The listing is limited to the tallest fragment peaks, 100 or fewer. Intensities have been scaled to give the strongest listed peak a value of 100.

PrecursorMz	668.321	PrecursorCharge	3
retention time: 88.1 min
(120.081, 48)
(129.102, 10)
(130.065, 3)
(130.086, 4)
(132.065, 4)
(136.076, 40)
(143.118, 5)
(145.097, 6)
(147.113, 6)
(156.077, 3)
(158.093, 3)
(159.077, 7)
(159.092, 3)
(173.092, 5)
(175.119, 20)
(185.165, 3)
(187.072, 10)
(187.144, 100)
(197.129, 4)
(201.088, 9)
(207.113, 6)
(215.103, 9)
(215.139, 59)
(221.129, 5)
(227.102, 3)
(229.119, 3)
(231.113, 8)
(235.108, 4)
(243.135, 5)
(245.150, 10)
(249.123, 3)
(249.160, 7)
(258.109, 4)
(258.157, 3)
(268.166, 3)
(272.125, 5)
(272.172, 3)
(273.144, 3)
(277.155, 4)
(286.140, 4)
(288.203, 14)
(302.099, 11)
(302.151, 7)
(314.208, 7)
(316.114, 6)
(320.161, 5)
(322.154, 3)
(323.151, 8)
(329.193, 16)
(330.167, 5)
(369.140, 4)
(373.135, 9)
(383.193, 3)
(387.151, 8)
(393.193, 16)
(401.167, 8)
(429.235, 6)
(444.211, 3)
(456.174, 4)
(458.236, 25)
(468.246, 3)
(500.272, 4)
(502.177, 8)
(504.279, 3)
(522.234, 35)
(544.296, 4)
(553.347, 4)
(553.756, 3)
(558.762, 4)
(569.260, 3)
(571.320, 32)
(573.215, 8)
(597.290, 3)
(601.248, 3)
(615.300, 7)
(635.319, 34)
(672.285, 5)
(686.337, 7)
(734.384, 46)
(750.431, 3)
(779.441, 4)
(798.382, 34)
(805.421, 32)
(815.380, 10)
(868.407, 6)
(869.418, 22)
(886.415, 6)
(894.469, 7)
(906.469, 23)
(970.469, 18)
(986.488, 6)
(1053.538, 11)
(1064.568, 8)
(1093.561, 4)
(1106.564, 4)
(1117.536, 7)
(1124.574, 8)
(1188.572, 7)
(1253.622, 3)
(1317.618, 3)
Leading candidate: TLVDADAEAFTAYLEAM(ox)R (confident, 99%)
Modifications: oxidation on M17; Protein: Formimidoyltransferase-cyclodeaminase (FTCD, O95954); Position in protein: 407-424; Measured neutral mass: 2001.941 Da; Order taken from the database: T1-L2
Identified fragments: 175.119 is y1, 322.154 is y2, 393.193 is y3, 522.234 is y4, 635.319 is y5, 798.382 is y6, 869.418 is y7, 970.469 is y8, 1117.536 is y9, 1188.572 is y10, 1317.618 is y11, 215.139 is b2, 314.208 is b3, 429.235 is b4, 500.272 is b5, 615.300 is b6, 686.337 is b7, 815.380 is b8, 886.415 is b9, 158.093 is y1-NH3, 258.157 is y2-CH4SO, 329.193 is y3-CH4SO, 458.236 is y4-CH4SO, 571.320 is y5-CH4SO, 734.384 is y6-CH4SO, 805.421 is y7-CH4SO, 906.469 is y8-CH4SO, 1053.538 is y9-CH4SO, 1124.574 is y10-CH4SO, 1253.622 is y11-CH4SO, 197.129 is b2-H2O, 597.290 is b6-H2O, 868.407 is b9-H2O, 187.144 is a2, 145.097 is int TA-CO, 159.077 is int DA-CO, 173.092 is int TA, 187.072 is int DA, 201.088 is int AE, 207.113 is int AY-CO, 215.103 is int VD, 221.129 is int FT-CO, 231.113 is int FT-H2O, 235.108 is int AY, 243.135 is int LE, 249.123 is int FT, 249.160 is int YL-CO, 258.109 is int ADA, 272.125 is int AEA, 277.155 is int YL, 286.140 is int VDA, 302.099 is int DAD, 302.151 is int AFT-H2O, 316.114 is int DAE, 320.161 is int AFT, 373.135 is int DADA, 387.151 is int ADAE, 401.167 is int VDAD, 120.081 is imm F, 136.076 is imm Y

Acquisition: Sample from Homo sapiens. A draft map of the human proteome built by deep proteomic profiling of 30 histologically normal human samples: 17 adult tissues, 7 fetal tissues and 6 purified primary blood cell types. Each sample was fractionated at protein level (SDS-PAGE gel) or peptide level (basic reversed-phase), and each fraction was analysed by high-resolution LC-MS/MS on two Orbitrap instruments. Fragmentation = HCD.